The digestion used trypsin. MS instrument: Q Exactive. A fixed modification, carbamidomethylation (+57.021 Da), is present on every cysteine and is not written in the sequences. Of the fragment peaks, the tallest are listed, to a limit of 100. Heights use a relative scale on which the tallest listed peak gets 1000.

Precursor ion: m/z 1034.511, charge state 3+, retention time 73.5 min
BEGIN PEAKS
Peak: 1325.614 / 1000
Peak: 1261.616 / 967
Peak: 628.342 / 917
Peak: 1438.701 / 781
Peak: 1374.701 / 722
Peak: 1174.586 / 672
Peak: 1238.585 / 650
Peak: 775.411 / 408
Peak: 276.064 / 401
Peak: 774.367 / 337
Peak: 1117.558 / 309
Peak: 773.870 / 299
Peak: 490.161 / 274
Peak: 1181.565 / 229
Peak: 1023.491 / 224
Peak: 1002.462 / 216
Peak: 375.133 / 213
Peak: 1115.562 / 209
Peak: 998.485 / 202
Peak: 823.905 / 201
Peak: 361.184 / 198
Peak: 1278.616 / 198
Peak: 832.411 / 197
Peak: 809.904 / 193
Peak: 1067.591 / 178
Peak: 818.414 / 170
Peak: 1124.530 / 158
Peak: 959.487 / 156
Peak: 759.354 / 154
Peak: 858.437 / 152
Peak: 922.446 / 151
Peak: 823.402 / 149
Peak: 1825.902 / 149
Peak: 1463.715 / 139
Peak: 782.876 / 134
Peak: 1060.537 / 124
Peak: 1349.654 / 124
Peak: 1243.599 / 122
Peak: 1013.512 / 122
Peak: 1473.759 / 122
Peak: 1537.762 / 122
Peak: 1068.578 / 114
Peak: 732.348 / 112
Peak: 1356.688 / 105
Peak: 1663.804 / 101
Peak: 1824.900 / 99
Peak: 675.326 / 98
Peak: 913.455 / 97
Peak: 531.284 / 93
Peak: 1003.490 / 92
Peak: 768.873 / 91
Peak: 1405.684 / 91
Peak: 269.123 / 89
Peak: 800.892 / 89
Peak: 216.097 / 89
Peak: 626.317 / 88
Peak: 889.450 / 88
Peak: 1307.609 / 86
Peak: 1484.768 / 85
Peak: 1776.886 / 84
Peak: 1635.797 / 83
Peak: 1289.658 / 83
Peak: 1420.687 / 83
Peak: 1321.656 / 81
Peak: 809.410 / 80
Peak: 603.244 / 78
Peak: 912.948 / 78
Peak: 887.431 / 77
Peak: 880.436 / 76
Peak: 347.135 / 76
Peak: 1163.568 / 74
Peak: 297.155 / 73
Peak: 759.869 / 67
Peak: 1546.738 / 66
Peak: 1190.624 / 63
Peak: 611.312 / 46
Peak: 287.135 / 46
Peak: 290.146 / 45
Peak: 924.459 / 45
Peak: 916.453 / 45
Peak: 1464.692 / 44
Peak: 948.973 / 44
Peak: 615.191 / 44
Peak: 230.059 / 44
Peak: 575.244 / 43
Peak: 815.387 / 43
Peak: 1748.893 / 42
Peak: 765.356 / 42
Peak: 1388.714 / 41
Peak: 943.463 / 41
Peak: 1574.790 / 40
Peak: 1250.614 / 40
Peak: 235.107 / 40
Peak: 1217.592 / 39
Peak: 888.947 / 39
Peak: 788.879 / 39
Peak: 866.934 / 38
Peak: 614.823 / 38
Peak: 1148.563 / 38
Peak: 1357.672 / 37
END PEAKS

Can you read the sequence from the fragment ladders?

With a charge of 3+, the precursor at m/z 1034.511 amounts to 3100.511 Da as a neutral molecule.

Reading the y ions from the C-terminus, with water plus a proton (19.018) as the start:
y2 290.146: +271.128 = possibly D + R (order not shown)
y3 361.184: +71.038 = A
y5 531.284: +170.100 = possibly A + V, or G + L/I (order not shown)
y6 628.342: +97.058 = P
y7 775.411: +147.069 = F
y8 922.446: +147.035 = M(+15.99)
y9 1023.491: +101.045 = T
y10 1124.530: +101.039 = T
y11 1181.565: +57.035 = G
y12 1238.585: +57.020 = G
y13 1325.614: +87.029 = S
y14 1438.701: +113.087 = L/I
y15 1537.762: +99.061 = V
Difference between MH+ and the last y ion: 1563.76 = residues left unassigned

The b-ion series, read from the N-terminus, with a start of 1.007 (one proton):
b2 276.064: +275.057 = possibly C(+57.02) + D (order not shown)
b3 375.133: +99.069 = V
b4 490.161: +115.028 = D
b5 603.244: +113.083 = L/I
b6 759.354: +156.110 = R
b7 887.431: +128.077 = K
b8 1002.462: +115.031 = D
b9 1115.562: +113.100 = L/I
b10 1278.616: +163.054 = Y
b11 1349.654: +71.038 = A
b12 1463.715: +114.061 = N

From b 1463.715, y 1537.762 and the neutral mass: 101.05 = T

Putting the steps together: (275.057 Da)VDLRKDLYANTVLSGGTTM[Oxidation]FP(170.100 Da)A(271.128 Da). This is not a full sequence. L = Leu or Ile.

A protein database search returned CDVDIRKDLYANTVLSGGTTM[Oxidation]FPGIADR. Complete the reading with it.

275.057 = C[Carbamidomethyl]D (calculated 275.058)
170.100 = GI (calculated 170.106)
271.128 = DR (calculated 271.128)
The whole peptide comes to 3100.496 Da, against 3100.511 measured.

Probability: 0.99
Explained peaks:
int. NT	216.10
int. YA	235.11
int. ANT-H2O	269.12
b2	276.06
int. ANT	287.14
y2	290.15
a3	347.14
y3	361.18
b3	375.13
b4	490.16
y5	531.28
b5	603.24
y6-NH3	611.31
y6	628.34
b11(2+)	675.33
b12(2+)	732.35
b6	759.35
b13-H2O(2+)	773.87
b13-NH3(2+)	774.37
y7	775.41
b13(2+)	782.88
b14-H2O(2+)	823.40
b14-NH3(2+)	823.91
b14(2+)	832.41
b15-NH3(2+)	880.44
b7	887.43
b15(2+)	888.95
y8	922.45
b8	1002.46
y9	1023.49
y10-CH4SO	1060.54
b9	1115.56
y11-CH4SO	1117.56
y10	1124.53
y11-H2O	1163.57
y12-CH4SO	1174.59
y11	1181.57
y12	1238.59
a10	1250.61
y13-CH4SO	1261.62
b10	1278.62
y13-H2O	1307.61
a11	1321.66
y13	1325.61
b11	1349.65
y14-CH4SO	1374.70
y14-H2O	1420.69
y14	1438.70
b12	1463.72
y15	1537.76
b13-H2O	1546.74
b14	1663.80
a15	1748.89
b15	1776.89